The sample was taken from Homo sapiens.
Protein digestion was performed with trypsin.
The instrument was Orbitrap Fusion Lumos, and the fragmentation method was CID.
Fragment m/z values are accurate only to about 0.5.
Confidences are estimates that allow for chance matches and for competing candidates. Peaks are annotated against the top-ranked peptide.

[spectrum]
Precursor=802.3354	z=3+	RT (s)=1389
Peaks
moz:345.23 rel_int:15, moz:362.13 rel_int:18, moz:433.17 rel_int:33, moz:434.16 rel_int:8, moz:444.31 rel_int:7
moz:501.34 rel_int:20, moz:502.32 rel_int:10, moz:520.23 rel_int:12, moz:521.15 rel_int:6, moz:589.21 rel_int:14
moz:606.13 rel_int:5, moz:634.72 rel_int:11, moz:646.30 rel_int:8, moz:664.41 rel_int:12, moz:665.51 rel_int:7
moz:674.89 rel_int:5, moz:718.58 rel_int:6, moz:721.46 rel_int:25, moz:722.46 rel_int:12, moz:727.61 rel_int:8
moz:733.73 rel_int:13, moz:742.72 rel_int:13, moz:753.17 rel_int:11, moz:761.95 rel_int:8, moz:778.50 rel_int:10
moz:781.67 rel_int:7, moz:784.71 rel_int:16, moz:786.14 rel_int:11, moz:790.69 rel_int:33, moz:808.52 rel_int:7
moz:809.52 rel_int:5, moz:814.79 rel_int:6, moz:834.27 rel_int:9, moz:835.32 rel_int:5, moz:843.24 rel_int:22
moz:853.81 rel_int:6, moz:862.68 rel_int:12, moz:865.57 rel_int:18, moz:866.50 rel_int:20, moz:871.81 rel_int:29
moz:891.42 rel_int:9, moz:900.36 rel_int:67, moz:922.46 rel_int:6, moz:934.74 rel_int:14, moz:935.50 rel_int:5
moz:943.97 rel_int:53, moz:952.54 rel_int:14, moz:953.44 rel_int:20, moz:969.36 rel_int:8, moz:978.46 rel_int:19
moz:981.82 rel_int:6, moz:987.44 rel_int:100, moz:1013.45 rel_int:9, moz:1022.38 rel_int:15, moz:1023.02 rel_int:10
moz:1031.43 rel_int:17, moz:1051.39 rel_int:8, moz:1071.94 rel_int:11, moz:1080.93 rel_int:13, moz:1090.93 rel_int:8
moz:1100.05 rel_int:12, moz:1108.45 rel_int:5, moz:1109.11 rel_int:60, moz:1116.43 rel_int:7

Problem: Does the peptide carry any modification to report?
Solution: Yes, the peptide bears acetylation on the N-terminus and oxidation on M1.

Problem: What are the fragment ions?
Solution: 345.23 (y3 +VAR); 444.31 (y4 +V); 501.34 (y5 +G); 664.41 (y6 +Y); 721.46 (y7 +G); 808.52 (y8 +S); 865.57 (y9 +G); 952.54 (y10 +S); 606.13 (y14²⁺); 742.72 (y17²⁺ +SEG); 786.14 (y18²⁺ +S); 900.36 (y22²⁺); 1108.45 (y27²⁺); 362.13 (b3 +(ac)-M(ox)DG); 433.17 (b4 +A); 520.23 (b5 +S); 922.46 (b11); 727.61 (b18²⁺); 674.89 (b17-H2O²⁺); 761.95 (b19-H2O²⁺); 589.21 (b6-H2O or b14-H2O²⁺); 646.30 (b7-H2O or b16-H2O²⁺); 843.24 (y20²⁺ or b21²⁺); 871.81 (b22²⁺ or y21²⁺); 434.16 (b4 iso1); 521.15 (b5 iso1); 665.51 (y6 iso1); 722.46 (y7 iso1)

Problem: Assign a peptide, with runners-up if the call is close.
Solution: {"(ac)-M(ox)DGASSGGGGSSEGGGGSSGSGYGVVAR": "99%"}